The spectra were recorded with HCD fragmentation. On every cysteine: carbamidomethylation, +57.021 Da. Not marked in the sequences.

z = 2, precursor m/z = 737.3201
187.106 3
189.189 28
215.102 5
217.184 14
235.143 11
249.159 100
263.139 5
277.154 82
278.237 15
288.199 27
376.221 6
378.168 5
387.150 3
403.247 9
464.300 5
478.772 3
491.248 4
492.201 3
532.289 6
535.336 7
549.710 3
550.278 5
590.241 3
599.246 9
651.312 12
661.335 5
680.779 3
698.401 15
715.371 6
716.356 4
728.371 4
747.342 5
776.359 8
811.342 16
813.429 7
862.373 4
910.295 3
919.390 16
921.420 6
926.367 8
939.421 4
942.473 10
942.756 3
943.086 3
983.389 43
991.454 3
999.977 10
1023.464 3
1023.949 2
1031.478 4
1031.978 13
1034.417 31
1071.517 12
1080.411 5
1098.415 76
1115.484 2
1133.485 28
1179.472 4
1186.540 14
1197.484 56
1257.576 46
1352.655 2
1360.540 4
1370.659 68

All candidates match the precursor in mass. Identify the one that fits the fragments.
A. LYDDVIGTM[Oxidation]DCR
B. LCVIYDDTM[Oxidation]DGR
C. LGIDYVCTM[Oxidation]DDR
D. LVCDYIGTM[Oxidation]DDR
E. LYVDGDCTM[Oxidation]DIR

LYVDGDCTM[Oxidation]DIR (E).

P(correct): 99%
Assignments:
int(VD-CO): 187.106
int(VD): 215.102
int(YV-CO): 235.143
a2: 249.159
int(YV): 263.139
b2: 277.154
y2: 288.199
b3: 376.221
int(YVD): 378.168
int(VDGD): 387.150
b4: 491.248
y8^2+: 492.201
y9^2+: 549.710
y10-H2O^2+: 590.241
y10^2+: 599.246
y5: 651.312
y11^2+: 680.779
y6-CH4SO: 747.342
y6: 811.342
y7-CH4SO: 862.373
y8-CH4SO: 919.390
y7: 926.367
y8: 983.389
y9-CH4SO: 1034.417
y9-H2O: 1080.411
y9: 1098.415
y10-CH4SO: 1133.485
y10-H2O: 1179.472
y10: 1197.484
y11: 1360.540